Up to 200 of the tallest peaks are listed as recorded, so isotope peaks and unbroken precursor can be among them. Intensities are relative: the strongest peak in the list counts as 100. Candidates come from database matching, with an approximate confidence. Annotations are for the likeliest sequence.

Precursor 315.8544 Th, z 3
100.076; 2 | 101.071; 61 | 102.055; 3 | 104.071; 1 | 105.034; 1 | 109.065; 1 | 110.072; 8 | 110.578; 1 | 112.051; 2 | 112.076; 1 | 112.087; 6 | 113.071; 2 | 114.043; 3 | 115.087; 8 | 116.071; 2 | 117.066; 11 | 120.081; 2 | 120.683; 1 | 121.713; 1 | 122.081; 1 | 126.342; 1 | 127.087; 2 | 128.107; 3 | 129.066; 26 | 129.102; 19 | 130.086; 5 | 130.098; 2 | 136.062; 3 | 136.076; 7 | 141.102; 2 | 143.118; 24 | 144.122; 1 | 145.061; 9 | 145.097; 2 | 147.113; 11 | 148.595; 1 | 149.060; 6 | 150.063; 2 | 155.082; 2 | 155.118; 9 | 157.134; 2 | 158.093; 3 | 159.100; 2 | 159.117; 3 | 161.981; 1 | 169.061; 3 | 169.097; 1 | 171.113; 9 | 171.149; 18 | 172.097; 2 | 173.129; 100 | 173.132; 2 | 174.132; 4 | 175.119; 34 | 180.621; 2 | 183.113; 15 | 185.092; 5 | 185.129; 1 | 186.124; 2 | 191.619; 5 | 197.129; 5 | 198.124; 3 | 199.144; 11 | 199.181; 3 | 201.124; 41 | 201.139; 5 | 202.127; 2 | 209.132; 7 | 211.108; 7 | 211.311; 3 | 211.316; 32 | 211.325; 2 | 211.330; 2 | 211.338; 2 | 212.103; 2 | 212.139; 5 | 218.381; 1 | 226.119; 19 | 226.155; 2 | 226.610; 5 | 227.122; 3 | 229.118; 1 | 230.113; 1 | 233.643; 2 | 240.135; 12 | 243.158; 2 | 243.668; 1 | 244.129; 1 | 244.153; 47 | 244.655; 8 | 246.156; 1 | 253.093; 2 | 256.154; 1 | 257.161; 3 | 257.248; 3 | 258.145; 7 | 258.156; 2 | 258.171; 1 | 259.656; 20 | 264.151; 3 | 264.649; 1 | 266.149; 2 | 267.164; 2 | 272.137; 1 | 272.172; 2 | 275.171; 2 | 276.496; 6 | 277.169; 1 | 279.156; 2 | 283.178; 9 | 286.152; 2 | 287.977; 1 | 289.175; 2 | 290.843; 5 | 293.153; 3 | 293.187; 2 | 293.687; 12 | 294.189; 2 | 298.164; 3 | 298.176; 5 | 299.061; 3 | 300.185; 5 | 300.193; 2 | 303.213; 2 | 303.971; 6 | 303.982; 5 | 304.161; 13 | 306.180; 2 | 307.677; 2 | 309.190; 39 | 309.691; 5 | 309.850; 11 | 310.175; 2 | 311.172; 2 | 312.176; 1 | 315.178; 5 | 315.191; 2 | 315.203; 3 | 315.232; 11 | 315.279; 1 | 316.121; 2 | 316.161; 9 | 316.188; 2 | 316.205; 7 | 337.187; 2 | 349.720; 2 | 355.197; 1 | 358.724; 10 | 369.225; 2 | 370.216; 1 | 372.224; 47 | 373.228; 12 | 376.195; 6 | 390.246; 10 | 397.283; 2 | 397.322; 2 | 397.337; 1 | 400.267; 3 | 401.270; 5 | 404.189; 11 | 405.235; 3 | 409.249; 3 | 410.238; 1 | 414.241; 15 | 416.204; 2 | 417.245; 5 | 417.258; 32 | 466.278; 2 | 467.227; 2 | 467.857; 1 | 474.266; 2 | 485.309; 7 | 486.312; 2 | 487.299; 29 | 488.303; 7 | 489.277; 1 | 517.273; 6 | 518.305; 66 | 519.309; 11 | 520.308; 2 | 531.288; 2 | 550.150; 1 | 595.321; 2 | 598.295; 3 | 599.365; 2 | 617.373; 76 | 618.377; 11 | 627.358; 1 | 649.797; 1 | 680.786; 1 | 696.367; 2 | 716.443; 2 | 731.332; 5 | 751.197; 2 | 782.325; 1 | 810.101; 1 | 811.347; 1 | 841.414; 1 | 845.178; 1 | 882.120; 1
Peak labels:
* 175.119 = y1+
* 303.213 = y2+
* 180.621 = y3++
* 417.258 = y4+
* 209.132 = y4++
* 518.305 = y5+
* 259.656 = y5++
* 617.373 = y6+
* 309.190 = y6++
* 716.443 = y7+
* 358.724 = y7++
* 409.249 = y8++
* 129.066 = b2+
* 230.113 = b3+
* 158.093 = y1-NH3+
* 599.365 = y6-H2O+
* 300.185 = y6-H2O++
* 349.720 = y7-H2O++
* 212.103 = b3-H2O+
* 311.172 = b4-H2O+
* 410.238 = b5-H2O+
* 101.071 = a2+
* 309.850 = prec-H2O+++
* 310.175 = prec-NH3+++
* 240.135 = int VTG-H2O
* 258.145 = int VTG
* 300.193 = int TVV
* 112.087 = Imm-R-NH3
* 309.691 = y6++ M+1
* 519.309 = y5+ M+1
* 520.308 = y5+ M+2
* 618.377 = y6+ M+1
Top candidate: GATVVTGGKR, secure, 99%
Molecular formula: C39H72N14O13 | Theoretical neutral mass: 944.5403 Da | Share of listed intensity explained: 33% | Bonds covered: 8 of 9 | Organism: Mus musculus | Measured neutral mass: 944.541 Da

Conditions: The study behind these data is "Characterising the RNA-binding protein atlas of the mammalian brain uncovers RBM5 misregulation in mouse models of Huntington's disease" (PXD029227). Organism(s): Mus musculus. The sample: material: brain hemisphere dissociated cells; genotype: wild type (R6/2 littermate); treatment: UV cross-linked (254 nm); extract: oligo(dT) pull-down of RNA-bound peptides; method: Q Exactive HF, C18 nanoLC, DDA. The protease here was trypsin. Fragmentation was carried out by HCD.